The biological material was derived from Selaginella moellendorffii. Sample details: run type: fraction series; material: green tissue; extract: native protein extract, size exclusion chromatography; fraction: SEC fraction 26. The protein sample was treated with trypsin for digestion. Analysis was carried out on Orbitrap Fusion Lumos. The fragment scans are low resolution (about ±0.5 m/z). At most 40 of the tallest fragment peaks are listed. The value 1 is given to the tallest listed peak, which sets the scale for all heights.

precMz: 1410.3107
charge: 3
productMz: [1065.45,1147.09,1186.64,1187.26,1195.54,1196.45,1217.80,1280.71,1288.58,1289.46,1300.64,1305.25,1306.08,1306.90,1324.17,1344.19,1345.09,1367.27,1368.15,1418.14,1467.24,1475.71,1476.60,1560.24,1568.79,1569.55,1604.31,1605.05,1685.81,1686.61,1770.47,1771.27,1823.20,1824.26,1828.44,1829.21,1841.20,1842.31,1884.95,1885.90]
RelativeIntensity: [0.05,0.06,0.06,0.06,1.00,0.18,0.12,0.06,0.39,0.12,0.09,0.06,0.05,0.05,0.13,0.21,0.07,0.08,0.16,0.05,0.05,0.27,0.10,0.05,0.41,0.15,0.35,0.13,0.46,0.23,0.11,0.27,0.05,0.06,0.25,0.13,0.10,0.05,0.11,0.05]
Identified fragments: 1065.45 [y19^2+] | 1195.54 [y21^2+ +PY] | 1367.27 [y24^2+ +SAW] | 1770.47 [y31^2+] | 1280.71 [b11]
Likeliest peptide: FNSLIDGLYAWDTSAWPYSSADNFNSPSNDKDQAYLR (possible)